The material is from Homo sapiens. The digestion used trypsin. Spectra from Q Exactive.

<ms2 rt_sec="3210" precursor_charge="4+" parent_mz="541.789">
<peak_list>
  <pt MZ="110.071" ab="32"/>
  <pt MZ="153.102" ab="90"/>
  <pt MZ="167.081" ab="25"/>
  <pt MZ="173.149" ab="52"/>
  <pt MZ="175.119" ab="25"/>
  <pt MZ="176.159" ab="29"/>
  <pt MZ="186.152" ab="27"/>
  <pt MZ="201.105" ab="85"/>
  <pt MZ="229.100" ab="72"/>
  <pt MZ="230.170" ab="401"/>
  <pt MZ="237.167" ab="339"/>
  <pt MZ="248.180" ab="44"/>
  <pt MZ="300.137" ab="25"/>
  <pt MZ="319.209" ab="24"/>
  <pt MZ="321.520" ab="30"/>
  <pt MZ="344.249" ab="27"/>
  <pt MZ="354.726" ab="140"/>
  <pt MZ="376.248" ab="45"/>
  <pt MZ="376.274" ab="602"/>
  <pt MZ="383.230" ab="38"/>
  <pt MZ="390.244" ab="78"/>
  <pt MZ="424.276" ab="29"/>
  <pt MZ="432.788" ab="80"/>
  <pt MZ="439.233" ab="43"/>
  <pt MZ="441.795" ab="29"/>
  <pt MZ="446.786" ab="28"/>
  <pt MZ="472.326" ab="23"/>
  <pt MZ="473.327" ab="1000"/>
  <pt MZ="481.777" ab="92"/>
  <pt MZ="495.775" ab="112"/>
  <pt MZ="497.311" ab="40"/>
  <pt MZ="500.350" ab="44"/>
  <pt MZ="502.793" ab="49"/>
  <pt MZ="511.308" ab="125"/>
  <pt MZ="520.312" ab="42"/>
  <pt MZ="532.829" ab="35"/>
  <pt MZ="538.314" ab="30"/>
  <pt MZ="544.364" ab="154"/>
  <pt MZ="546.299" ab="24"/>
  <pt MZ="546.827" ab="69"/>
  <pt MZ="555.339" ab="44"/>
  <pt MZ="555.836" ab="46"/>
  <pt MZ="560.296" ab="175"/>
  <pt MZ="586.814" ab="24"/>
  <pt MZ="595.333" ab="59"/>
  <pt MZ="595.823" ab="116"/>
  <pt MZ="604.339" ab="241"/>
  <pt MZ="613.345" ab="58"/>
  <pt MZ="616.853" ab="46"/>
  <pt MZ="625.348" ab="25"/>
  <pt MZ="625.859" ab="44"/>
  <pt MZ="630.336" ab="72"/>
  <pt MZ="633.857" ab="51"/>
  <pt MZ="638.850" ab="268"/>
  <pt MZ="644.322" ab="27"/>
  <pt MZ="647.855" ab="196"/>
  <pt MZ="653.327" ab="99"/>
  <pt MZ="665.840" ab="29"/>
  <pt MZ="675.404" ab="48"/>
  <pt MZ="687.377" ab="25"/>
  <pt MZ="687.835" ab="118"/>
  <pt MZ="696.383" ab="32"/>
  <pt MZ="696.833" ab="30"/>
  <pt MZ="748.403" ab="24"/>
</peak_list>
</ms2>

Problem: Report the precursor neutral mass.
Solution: Take the m/z, subtract 1.00728, multiply what remains by 4, and you get 2163.127 Da.

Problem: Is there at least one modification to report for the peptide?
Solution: Yep: a TMT 6/10/11-plex tag on the N-terminus, phosphorylation on S4 and a TMT 6/10/11-plex tag on K15.

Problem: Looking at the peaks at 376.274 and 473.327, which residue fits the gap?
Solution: Here the gap is 97.053, a match for proline (P) with its residue mass of 97.053.

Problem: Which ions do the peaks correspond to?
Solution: y1 (376.27), y2 (473.33), y2 2+ (237.17), y3 (544.36), y4 (675.40), b5 2+ (439.23), b6 2+ (495.78), b7 2+ (560.30), b9 2+ (653.33), b4-H3PO4 2+ (354.73), b5-H3PO4 2+ (390.24), b6-H3PO4 2+ (446.79), b7-H3PO4 2+ (511.31), b8-H3PO4 2+ (546.83), b8-H2O 2+ (586.81), b9-H3PO4 2+ (604.34), b9-H2O 2+ (644.32), b10-H3PO4 2+ (647.86), b10-H2O 2+ (687.84), b11-H3PO4 2+ (696.38), PM-CO internal (201.11), PM internal (229.10), PMA internal (300.14), cleaved tag (230.17)

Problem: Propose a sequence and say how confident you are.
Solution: (tmt)-RRPS(ph)ALEADSPMAPK(tmt), confident

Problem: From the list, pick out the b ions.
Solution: b5, b6, b7 and b9.

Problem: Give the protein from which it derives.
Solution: Kinesin-like protein KIF18B (KIF18B, Q86Y91), residues 630 to 644.